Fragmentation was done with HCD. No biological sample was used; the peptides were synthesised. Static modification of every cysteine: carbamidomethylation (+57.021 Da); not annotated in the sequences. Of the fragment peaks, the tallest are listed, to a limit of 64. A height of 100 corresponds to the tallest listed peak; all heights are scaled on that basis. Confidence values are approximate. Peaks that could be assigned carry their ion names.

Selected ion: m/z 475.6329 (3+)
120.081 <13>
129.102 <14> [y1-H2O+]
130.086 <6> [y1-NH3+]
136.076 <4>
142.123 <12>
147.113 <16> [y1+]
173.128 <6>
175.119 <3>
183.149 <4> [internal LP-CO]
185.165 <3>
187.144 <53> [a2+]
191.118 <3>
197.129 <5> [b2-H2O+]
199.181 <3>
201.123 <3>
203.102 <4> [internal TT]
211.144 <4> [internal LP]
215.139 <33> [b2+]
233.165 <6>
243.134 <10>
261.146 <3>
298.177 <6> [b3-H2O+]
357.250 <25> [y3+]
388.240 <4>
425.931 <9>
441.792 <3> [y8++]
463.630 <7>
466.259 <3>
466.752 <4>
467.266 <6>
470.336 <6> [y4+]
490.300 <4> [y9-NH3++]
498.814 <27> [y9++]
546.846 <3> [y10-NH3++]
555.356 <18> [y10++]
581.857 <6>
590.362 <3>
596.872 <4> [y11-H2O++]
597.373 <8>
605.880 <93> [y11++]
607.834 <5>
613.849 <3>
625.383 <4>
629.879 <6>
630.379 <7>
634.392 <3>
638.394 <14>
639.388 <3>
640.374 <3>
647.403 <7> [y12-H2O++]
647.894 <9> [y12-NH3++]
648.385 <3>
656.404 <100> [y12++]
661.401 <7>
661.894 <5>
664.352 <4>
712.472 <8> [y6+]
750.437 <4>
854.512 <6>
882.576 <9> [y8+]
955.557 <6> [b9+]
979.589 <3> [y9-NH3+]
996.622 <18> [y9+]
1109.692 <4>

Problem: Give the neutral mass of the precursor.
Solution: Applying (m/z − 1.00728) × 3 yields 1423.877 Da.

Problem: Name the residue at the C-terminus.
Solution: Lysine, symbol K.

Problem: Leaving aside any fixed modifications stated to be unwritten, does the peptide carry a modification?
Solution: No, none to report.

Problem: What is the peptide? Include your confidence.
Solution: ITTINGLNKLPIK [0.99]

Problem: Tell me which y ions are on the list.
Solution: y1, y3, y4, y6, y8, y9, y10, y11 and y12.

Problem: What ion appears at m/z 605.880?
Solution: m/z: 605.880 | Ion: y11++ | Description: the last 11 residues (TINGLNKLPIK), charge 2+